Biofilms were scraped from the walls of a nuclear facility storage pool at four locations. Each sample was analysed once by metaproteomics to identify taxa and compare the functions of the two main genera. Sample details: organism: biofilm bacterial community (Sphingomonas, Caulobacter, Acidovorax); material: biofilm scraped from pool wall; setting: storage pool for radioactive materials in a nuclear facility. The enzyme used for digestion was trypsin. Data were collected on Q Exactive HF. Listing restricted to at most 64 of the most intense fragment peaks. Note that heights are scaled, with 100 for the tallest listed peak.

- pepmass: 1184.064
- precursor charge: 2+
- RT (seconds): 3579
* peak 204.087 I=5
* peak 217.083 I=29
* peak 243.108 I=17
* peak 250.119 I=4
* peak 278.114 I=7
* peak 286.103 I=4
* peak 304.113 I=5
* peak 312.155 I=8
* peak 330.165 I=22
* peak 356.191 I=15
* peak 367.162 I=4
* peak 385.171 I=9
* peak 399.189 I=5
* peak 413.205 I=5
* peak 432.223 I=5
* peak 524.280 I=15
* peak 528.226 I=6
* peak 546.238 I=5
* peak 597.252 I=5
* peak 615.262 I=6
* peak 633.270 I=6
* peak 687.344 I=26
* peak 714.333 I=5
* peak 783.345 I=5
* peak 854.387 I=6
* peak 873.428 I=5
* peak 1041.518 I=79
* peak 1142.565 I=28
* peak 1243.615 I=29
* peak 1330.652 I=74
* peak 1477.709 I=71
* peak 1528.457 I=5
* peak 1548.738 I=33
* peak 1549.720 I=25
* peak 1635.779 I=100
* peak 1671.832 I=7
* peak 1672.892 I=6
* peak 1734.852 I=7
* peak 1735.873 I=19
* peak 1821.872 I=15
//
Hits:
#1 SEITDSVSAFSTTPAWYTFTR: almost certain, 99%
Modified residues: none | Elemental formula: C107H155N25O36 | Calculated mass: 2366.1067 Da | Intensity explained: 80% | Bond coverage: 14 of 20 | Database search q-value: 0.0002 | Measured neutral mass: 2366.113 Da
Explained peaks: 217.083 [b2] | 286.103 [internal-TDS-H2O] | 304.113 [internal-TDS] | 312.155 [b3-H2O] | 330.165 [b3] | 413.205 [b4-H2O] | 524.280 [y4] | 528.226 [b5-H2O] | 546.238 [b5] | 615.262 [b6-H2O] | 633.270 [b6] | 687.344 [y5] | 714.333 [b7-H2O] | 873.428 [y6] | 1041.518 [y8] | 1142.565 [y9] | 1243.615 [y10] | 1330.652 [y11] | 1477.709 [y12] | 1548.738 [y13] | 1635.779 [y14] | 1734.852 [y15] | 1821.872 [y16]